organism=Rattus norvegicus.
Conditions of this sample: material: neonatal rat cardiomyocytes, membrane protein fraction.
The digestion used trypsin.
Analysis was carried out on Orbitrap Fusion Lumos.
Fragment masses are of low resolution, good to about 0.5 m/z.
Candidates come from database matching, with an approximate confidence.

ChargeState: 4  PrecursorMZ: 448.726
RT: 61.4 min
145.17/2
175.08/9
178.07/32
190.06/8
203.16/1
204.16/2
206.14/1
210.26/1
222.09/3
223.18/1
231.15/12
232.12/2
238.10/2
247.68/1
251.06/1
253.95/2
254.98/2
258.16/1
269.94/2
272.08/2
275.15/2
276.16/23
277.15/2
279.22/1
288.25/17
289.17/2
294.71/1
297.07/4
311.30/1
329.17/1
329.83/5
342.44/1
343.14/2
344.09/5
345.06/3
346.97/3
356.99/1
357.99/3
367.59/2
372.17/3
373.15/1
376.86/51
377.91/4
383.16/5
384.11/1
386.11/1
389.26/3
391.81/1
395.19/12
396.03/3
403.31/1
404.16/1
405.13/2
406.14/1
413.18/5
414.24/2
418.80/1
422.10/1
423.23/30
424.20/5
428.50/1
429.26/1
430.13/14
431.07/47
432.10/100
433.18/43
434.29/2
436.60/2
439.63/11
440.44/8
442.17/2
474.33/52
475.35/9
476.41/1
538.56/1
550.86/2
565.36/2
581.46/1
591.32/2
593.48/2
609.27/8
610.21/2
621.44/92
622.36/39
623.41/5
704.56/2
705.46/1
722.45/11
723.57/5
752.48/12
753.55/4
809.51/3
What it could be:
* [+42.0106]-MSSNSNKRAPTTATQR (highly likely, 90%)
Molecular formula: C70H122N26O27S
Calculated monoisotopic mass: 1790.8693 Da
Bond coverage: 3 of 15
Protein's organism: Rattus norvegicus
Residues the ladder does not order: M1-R8, A9-T11, T12-Q15
Labelled peaks:
y1	175.08
y8^2+	423.23
b8^2+	474.33
b11^2+	609.27
b15^2+	809.51